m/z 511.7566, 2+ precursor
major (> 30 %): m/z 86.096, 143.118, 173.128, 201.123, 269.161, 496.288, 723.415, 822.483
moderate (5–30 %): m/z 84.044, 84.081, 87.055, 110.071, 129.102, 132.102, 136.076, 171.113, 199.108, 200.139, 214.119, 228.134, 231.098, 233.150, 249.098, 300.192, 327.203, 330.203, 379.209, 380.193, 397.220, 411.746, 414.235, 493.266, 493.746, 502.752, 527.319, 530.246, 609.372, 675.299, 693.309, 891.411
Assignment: GLTEEYPTL (confident)
Modifications: none | Elemental formula: C46H71N9O17 | Theoretical neutral mass: 1021.4968 Da | Share of listed intensity explained: 32% | Cleavages seen: 5 of 8 | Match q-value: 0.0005 | Protein match: Glucose-induced degradation protein 4 homolog (GID4, Q8IVV7) | Position in protein: 163-171 | Observed mass: 1021.499 Da | Residues the ladder does not order: G1-L2, T3-E5
Interpreted peaks:
mz,ion
84.044,Imm-E-18
86.096,Imm-L/I
132.102,y1
136.076,Imm-Y
143.118,a2
171.113,b2
233.150,y2
330.203,y3
493.266,y4
502.752,precursor-18(2+)
530.246,b5
675.299,b6-18
693.309,b6
891.411,b8
Apparently also in the isolation window: SLVNIVQHI [z=2] - b2 201.123, y2 269.161, b3 300.192, y3 397.220, b4 414.235, y4 496.288, b5 527.319, y5 609.372, y6 723.415, y7 822.483

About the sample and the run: Sampled organism(s): Homo sapiens. Sample conditions: run type: fraction series; strain: SK-N-MC expressing HLA-A*02:01; material: cells; health: Ewing sarcoma; treatment: interferon gamma; dose: 100 IU/mL; time: 24 h; extract: HLA class I peptides (bb7.2 immunoprecipitation); fraction: 10. Protease digestion: not performed. Fragmentation was carried out by HCD, with Orbitrap Fusion as the instrument.